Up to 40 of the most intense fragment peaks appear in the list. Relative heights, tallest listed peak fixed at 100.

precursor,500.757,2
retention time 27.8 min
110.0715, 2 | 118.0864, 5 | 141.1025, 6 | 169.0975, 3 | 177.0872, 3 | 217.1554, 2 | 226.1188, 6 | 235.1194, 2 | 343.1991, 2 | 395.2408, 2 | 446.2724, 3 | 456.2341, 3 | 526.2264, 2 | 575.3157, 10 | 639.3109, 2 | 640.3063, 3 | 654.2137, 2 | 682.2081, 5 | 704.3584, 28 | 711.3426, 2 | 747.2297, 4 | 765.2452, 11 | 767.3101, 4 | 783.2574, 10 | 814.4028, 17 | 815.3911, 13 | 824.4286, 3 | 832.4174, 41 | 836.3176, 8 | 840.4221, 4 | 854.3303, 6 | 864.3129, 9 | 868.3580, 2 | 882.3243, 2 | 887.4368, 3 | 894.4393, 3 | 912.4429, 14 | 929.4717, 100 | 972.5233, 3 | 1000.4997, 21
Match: APQEERISA - high, 99%
Formula: C41H69N13O16
Share of listed intensity explained: 70%
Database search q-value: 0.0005
Measured neutral mass: 999.499 Da
Order not shown by the fragments: none
Labelled peaks: y2 +SA 177.0872; y4 +RI 446.2724; y5 +E 575.3157; y6 +E 704.3584; y7 +Q 832.4174; y8 +P 929.4717; b2 +AP 169.0975; b6 711.3426; b7 +I 824.4286; b8^2 +S 456.2341; y7-H2O 814.4028; y7-NH3 815.3911; y8-NH3 912.4429; b8-NH3 894.4393; a2 141.1025; int(PQ) 226.1188; int(PQEER) 640.3063

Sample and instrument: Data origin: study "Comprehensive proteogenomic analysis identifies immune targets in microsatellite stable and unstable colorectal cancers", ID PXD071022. Species: Homo sapiens. Sample conditions: material: primary tumor tissue (large intestine); clinical group: mucinous adenocarcinoma; extract: HLA class I peptides (W6/32 immunoprecipitation). No protease was used to prepare these peptides. Mass spectrometer used: Orbitrap Ascend.